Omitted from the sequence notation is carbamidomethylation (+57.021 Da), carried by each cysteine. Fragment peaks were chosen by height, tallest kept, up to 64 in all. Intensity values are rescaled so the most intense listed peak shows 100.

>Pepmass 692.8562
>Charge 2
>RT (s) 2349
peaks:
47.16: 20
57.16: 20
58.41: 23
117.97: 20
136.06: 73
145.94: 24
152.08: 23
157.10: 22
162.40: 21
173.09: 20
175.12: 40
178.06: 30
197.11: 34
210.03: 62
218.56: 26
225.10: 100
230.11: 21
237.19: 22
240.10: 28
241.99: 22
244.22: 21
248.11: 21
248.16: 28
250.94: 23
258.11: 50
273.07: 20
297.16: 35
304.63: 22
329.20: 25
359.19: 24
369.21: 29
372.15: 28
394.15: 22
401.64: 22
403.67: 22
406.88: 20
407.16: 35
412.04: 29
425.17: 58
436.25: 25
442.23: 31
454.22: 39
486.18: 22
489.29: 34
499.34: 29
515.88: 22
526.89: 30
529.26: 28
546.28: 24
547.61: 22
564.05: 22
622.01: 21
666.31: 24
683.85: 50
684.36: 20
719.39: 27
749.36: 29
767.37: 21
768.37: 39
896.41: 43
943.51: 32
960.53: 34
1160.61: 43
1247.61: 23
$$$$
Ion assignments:
y2 +TK	248.16
y4 +LQ	489.29
y6 +TE	719.39
y8 +QL	960.53
y10 +AE	1160.61
b2 +HS	225.10
b4 +AE	425.17
b6 +QL	666.31
b7 +T	767.37
b8 +E	896.41
y3-NH3	359.19
y8-NH3	943.51
b4-H2O	407.16
b7-H2O	749.36
a2	197.11
precursor-H2O²⁺	683.85
internal AEQL	442.23
Best candidate: HSAEQLTELQTK - secure, 99%
PTMs: none; Elemental formula: C58H97N17O22; Monoisotopic mass: 1383.6994 Da; Bonds covered: 6 of 11; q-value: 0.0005; Protein match: CBM20 domain-containing protein (CHLRE_09g394510v5, A0A2K3DEG4); Residues: 348-359; Residues the ladder does not order: H1-S2, A3-E4, Q5-L6, L9-Q10, T11-K12

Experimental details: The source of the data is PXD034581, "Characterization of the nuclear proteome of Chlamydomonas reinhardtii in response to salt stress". Taxon: Chlamydomonas reinhardtii. Conditions of this sample: strain: CC-503 cw92 mt+; material: cells; extract: nuclear proteins; medium: TAP medium; time: 24 h. Peptides were produced with trypsin as the protease. The spectra were recorded on maXis.